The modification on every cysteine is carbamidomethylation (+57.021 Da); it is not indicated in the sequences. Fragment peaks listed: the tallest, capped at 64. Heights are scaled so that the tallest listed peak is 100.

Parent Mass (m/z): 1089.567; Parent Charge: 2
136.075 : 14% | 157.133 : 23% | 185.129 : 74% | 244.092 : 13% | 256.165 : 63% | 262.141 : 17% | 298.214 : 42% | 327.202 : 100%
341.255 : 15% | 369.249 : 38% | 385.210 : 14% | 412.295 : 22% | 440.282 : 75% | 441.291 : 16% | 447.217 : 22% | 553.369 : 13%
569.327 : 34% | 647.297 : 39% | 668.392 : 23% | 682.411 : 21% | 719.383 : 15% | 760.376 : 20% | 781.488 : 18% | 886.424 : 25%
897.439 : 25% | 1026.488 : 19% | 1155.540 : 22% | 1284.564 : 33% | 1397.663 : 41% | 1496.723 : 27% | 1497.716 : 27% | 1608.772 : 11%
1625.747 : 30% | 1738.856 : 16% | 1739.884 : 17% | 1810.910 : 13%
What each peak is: [(157.133, "a2+"), (185.129, "b2+"), (244.092, "internal-EN"), (256.165, "internal-AIA"), (262.141, "y2+"), (298.214, "b3+"), (327.202, "internal-AIAA"), (341.255, "a4+"), (369.249, "b4+"), (385.210, "internal-AALE"), (440.282, "b5+"), (447.217, "y4+"), (553.369, "b6+"), (647.297, "y6+"), (682.411, "b7+"), (760.376, "y7+"), (781.488, "b8+"), (897.439, "y8+"), (1026.488, "y9+"), (1155.540, "y10+"), (1284.564, "y11+"), (1397.663, "y12+"), (1496.723, "y13+"), (1497.716, "y13+ 13C"), (1625.747, "y14+"), (1738.856, "y15+")]
Candidates, best first:
1. IAIAALEVLEEEHLAENADK [0.99]
Share of listed intensity explained: 82%; Bonds covered: 15 of 19; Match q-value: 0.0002; From protein: Ornithine aminotransferase, mitochondrial (Oat, P04182); Protein positions: 332-351

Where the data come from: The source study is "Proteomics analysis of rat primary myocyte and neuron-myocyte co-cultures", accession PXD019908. Sample from Rattus norvegicus. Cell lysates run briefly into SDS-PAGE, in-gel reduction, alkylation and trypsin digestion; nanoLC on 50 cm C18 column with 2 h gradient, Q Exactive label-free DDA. Conditions of this sample: material: neonatal cardiomyocyte and sympathetic neuron co-culture cells; treatment: co-culture with sympathetic stellate neurons. The digestion used trypsin. The instrument used was Q Exactive.